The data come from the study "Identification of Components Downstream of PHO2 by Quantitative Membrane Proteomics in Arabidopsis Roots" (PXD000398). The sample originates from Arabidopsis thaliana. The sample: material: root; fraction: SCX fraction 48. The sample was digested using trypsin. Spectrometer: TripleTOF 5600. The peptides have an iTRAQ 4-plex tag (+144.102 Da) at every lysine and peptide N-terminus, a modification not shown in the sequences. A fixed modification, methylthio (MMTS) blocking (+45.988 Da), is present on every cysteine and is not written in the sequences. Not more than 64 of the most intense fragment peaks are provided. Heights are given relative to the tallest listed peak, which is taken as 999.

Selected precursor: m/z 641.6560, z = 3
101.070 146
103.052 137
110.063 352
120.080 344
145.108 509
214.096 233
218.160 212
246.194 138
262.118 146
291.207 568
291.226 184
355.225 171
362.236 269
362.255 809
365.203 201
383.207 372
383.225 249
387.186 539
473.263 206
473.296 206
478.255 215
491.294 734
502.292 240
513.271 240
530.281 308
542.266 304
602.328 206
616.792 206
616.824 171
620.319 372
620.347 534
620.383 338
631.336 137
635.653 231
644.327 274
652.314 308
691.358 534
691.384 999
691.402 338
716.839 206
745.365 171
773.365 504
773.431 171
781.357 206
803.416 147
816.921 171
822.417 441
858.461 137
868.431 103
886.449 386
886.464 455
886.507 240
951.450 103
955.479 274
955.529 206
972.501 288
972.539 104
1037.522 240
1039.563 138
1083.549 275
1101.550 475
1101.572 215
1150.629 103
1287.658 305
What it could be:
#1 THFNELSQMAEEAK	0.99
Modified residues: only the fixed ones
Theoretical neutral mass: 1921.9447 Da
Precursor error: +0.7 ppm
Share of listed intensity explained: 57%
Backbone bonds with an ion: 9 of 13
From protein: ATPase 11, plasma membrane-type (AHA11, Q9LV11)
Residues: 905-918
Protein's organism: Arabidopsis thaliana
Neutral mass: 1921.946 Da
Order taken from the database: T1-F3, S7-Q8, A13-K14
Peak assignments:
101.070	immonium Q
120.080	immonium F
145.108	intact tag
218.160	a1+
262.118	int FN
355.225	a2+
362.255	y2+
365.203	b2-H2O+
387.186	b5++
491.294	y3+
502.292	a3+
530.281	b3+
542.266	b8-H2O++
602.328	y4-H2O+
616.792	b9++
620.347	y4+
635.653	parent-H2O+++
644.327	b4+
652.314	b10++
691.384	y5+
716.839	b11++
773.365	b5+
781.357	b12++
822.417	y6+
858.461	a6+
868.431	b6-H2O+
886.449	b6+
955.479	b7-H2O+
1037.522	y8+
1083.549	b8-H2O+
1101.550	b8+